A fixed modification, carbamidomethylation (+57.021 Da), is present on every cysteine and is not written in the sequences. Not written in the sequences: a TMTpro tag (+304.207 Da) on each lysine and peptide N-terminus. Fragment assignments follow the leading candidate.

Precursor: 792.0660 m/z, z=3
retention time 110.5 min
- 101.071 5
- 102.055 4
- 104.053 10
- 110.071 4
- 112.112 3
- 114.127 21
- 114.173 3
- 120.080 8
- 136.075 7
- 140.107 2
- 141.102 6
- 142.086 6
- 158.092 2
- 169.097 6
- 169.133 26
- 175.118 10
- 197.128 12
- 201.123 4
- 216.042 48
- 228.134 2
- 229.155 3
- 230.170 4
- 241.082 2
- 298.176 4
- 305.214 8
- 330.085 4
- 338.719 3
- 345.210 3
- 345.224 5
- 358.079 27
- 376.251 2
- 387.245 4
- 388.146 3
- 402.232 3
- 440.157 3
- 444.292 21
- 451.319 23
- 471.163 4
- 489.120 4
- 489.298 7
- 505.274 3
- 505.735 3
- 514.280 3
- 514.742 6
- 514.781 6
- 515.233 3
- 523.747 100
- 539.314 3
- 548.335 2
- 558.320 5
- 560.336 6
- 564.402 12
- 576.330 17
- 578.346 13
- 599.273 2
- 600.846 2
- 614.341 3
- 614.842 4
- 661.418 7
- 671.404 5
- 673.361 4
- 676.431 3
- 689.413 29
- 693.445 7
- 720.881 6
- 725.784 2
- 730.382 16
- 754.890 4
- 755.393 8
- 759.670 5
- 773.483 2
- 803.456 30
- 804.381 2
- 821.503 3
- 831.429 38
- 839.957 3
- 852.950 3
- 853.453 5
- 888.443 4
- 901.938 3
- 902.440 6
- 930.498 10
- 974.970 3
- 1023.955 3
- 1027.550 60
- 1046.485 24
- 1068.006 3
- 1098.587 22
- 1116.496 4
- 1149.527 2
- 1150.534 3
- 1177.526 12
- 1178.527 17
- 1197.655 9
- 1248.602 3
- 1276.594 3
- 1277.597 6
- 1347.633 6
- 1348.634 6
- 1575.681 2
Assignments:
175.118: y1 +R
345.224: y3 +GI
444.292: y4 +V
673.361: y6 +ND
730.382: y7 +G
831.429: y8 +T
930.498: y9 +V
1027.550: y10 +P
514.280: y10^2
1098.587: y11 +A
1197.655: y12 +V
489.298: b2 +PS
576.330: b3 +S
689.413: b4 +I
803.456: b5 +N
1046.485: b6 +Y[Phospho]
1177.526: b7 +M
1276.594: b8 +V
1347.633: b9 +A
158.092: y1-NH3
505.274: y10-H2O^2
558.320: b3-H2O
671.404: b4-H2O
548.335: a3
661.418: a4
1149.527: a7
1248.602: a8
298.176: internal PVT
388.146: internal TGND
471.163: internal INY[Phospho]
489.120: internal NY[Phospho]M
104.053: imm(M)
136.075: imm(Y)
216.042: imm(Y(ph))
305.214: tag ion
1178.527: b7 iso1
1348.634: b9 iso1
What it could be:
1. PSSINY[Phospho]MVAPVTGNDVGIR: 0.99
Modifications: phosphorylation on Y6
Elemental formula: C94[13C]7H166N25[15N]2O34PS
Matched intensity: 51%
Measured neutral mass: 2373.176 Da
Order not shown by the fragments: P1-S2, N14-D15, G17-I18

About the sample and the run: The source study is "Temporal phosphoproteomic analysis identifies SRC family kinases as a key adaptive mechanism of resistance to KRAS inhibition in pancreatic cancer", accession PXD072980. This one is from Homo sapiens. The study asks how KRAS-mutant pancreatic cancer cells adapt to (K)RAS inhibitors, using temporal phosphotyrosine profiling after treatment of cell lines and patient-derived models. Treatment time points are multiplexed with TMT, so each run holds several conditions of one model. Cleaved with trypsin. The spectra come from Orbitrap Exploris 480, and fragmentation was by HCD.